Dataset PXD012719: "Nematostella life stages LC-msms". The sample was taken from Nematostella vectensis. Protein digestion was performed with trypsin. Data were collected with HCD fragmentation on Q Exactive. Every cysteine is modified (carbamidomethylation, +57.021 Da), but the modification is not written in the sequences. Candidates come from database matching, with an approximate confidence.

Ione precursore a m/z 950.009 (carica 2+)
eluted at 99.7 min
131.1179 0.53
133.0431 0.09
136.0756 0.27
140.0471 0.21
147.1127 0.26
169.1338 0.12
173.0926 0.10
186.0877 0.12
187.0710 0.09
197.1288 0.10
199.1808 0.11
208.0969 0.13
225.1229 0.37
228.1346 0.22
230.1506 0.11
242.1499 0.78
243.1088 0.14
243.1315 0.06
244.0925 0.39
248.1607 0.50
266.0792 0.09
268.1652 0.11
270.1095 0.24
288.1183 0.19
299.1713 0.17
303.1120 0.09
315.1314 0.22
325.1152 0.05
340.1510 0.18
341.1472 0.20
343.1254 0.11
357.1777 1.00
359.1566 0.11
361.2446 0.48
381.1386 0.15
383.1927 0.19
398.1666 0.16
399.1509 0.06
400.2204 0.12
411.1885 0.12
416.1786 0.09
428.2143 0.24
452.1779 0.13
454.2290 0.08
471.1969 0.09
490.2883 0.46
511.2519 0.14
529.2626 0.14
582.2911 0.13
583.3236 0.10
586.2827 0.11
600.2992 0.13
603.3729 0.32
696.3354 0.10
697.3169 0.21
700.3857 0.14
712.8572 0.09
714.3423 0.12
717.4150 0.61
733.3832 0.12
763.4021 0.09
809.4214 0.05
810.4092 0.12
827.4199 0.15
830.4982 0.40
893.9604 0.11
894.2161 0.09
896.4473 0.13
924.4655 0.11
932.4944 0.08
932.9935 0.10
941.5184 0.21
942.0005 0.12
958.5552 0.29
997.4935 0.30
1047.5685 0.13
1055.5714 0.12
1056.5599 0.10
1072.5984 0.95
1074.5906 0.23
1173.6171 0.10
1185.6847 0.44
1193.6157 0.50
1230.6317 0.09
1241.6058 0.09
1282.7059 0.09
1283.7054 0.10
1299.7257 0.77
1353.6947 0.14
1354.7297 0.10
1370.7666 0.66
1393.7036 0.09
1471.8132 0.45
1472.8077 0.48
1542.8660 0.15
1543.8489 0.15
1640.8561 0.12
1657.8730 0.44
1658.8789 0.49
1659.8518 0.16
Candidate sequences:
- LQDATANLNQLNLELTK, confident
PTMs: none | Explained intensity: 68% | From protein: Uncharacterized protein (NEMVEDRAFT_v1g243995, A7SAL8) | Residues: 193-209 | Organism: Nematostella vectensis | Order not shown by the fragments: L1-Q2
Peaks accounted for: 147.1127 -> y1, 173.0926 -> AT internal, 186.0877 -> AN internal, 187.0710 -> DA internal, 225.1229 -> b2-17, 228.1346 -> NL internal, 230.1506 -> y2-18, 242.1499 -> b2, 243.1088 -> NQ internal, 244.0925 -> QD internal, 248.1607 -> y2, 270.1095 -> DAT-18 internal, 288.1183 -> DAT internal, 299.1713 -> ANL internal, 315.1314 -> QDA internal, 340.1510 -> b3-17, 357.1777 -> b3, 359.1566 -> DATA internal, 361.2446 -> y3, 400.2204 -> a4, 411.1885 -> b4-17, 416.1786 -> QDAT internal, 428.2143 -> b4, 490.2883 -> y4, 511.2519 -> b5-18, 529.2626 -> b5, 582.2911 -> b6-18, 600.2992 -> b6, 603.3729 -> y5, 696.3354 -> b7-18, 697.3169 -> b7-17, 700.3857 -> y6-17, 714.3423 -> b7, 717.4150 -> y6, 809.4214 -> b8-18, 827.4199 -> b8, 830.4982 -> y7, 958.5552 -> y8, 1055.5714 -> y9-17, 1072.5984 -> y9, 1185.6847 -> y10, 1282.7059 -> y11-17, 1283.7054 -> y11-17 iso1, 1299.7257 -> y11, 1370.7666 -> y12, 1471.8132 -> y13, 1472.8077 -> y13 iso1, 1640.8561 -> y15-17, 1657.8730 -> y15, 1658.8789 -> y15 iso1